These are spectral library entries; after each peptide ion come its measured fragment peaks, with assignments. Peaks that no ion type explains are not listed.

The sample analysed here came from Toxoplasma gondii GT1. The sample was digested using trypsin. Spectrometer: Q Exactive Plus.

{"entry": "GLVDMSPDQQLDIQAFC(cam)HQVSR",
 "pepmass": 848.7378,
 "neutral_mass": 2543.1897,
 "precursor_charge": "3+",
 "mzs": [175.1185,228.1331,385.2102,469.2042,489.2785,626.3315,786.3776,856.9050,865.4227,933.4291,971.4622,971.9646,1004.4692,1006.4749,1014.9881,1132.5247,1138.0150,1245.6094,1360.6399,1473.7250],
 "intensities": [24,68,17,15,19,34,62,25,24,34,59,100,71,23,55,80,31,24,63,18],
 "annotation": ["y1","int(QV)","b4","int(PDQQ)","y4","y5","y6","y14-NH3++","y14++","y7","y16++","y16++ isotope","y8","y17-NH3++","y17++","y9","y19++","y10","y11","y12"]}
Confidence: 99%

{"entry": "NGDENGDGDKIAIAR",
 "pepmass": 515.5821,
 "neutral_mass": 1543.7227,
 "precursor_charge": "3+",
 "mzs": [172.0717,175.1188,246.1565,359.2404,422.2551,430.2767,508.2796,543.3625,565.3007,620.8133,621.3165,629.8228,687.3379],
 "intensities": [30,72,35,39,29,100,47,48,31,29,34,38,21],
 "annotation": ["b2","y1","y2","y3","y8++","y4","y10++","y5","y11++","y12-H2O++","y12-H2O++ isotope","y12++","y13++"]}
Confidence: 99%